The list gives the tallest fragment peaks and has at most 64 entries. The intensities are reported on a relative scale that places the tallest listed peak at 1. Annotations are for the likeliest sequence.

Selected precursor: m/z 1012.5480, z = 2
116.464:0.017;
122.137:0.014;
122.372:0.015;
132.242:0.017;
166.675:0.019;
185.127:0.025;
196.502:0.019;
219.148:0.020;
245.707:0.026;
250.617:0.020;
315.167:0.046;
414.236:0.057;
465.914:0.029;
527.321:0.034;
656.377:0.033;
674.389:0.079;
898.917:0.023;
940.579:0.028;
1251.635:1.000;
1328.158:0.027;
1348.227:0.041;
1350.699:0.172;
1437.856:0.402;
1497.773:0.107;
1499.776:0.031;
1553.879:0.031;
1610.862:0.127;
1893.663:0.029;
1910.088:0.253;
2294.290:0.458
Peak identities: 185.127: y1 +R[Label:13C(6)15N(4)] | 1251.635: y10 | 1350.699: y11 +V | 1497.773: y12 +F | 1610.862: y13 +L | 315.167: b3 +NTV | 414.236: b4 +V | 527.321: b5 +L | 674.389: b6 +F | 656.377: b6-H2O
Suggested sequence: NTVVLFVPQQEAWVVER[Label:13C(6)15N(4)]
How sure: very likely
Monoisotopic mass: 2023.0766 Da; Intensity explained: 53%; Order not shown by the fragments: N1-V3, P8-E16

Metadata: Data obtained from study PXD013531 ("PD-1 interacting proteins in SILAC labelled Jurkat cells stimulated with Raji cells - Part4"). Biological source: Homo sapiens. Experimental condition: strain: Jurkat T cells with heavy-labelled Raji B cells; material: PD-1-OST affinity-purified complexes from cell lysate; extract: Strep-Tactin affinity purification. The protease used was trypsin. Run on Orbitrap Fusion Lumos. Charge deconvolution was applied to those fragments whose charge was readable.